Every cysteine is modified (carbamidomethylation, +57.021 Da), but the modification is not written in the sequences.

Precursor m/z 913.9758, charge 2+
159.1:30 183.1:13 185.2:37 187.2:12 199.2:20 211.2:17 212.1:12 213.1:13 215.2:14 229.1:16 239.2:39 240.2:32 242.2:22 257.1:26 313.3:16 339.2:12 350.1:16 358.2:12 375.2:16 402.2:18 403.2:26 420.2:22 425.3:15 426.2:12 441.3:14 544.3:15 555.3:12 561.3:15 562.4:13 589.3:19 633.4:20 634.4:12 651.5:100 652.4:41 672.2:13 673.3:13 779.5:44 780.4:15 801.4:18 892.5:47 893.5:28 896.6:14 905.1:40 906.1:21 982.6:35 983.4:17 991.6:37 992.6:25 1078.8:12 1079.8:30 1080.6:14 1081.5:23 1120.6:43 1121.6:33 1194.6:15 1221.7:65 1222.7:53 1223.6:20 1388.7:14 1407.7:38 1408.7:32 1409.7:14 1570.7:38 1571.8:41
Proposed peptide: QQYWTEVLQPLQQR[Label:13C(6)15N(4)] (99%)
Monoisotopic mass: 1825.9351 Da; Stretches of unproven order: P10-L11
Fragment assignments:
159.1 30 immonium W
183.1 13 ?
185.2 37 y1
187.2 12 ?
199.2 20 ?
211.2 17 ?
212.1 12 ?
213.1 13 ?
215.2 14 ?
229.1 16 a2
239.2 39 b2-H2O
240.2 32 ?
242.2 22 ?
257.1 26 b2
313.3 16 y2
339.2 12 ?
350.1 16 ?
358.2 12 ?
375.2 16 ?
402.2 18 b3-H2O
403.2 26 b3-NH3
420.2 22 b3
425.3 15 ?
426.2 12 ?
441.3 14 y3
544.3 15 ?
555.3 12 ?
561.3 15 ?
562.4 13 ?
589.3 19 b4-NH3
633.4 20 y5-H2O
634.4 12 ?
651.5 100 y5
652.4 41 y5 13C
672.2 13 ?
673.3 13 ?
779.5 44 y6
780.4 15 y6 13C
801.4 18 ?
892.5 47 y7
893.5 28 y7 13C
896.6 14 ?
905.1 40 prec-H2O(2+)
906.1 21 ?
982.6 35 ?
983.4 17 ?
991.6 37 y8
992.6 25 y8 13C
1078.8 12 ?
1079.8 30 ?
1080.6 14 ?
1081.5 23 ?
1120.6 43 y9
1121.6 33 y9 13C
1194.6 15 ?
1221.7 65 y10
1222.7 53 y10 13C
1223.6 20 ?
1388.7 14 ?
1407.7 38 y11
1408.7 32 y11 13C
1409.7 14 ?
1570.7 38 y12
1571.8 41 y12 13C

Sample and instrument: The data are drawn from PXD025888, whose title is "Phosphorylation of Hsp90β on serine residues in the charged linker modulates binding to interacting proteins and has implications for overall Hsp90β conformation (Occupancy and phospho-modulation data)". The sample analysed here came from Homo sapiens. The instrument was Orbitrap Fusion. Low-resolution MS/MS; allow 0.5 m/z on fragment masses.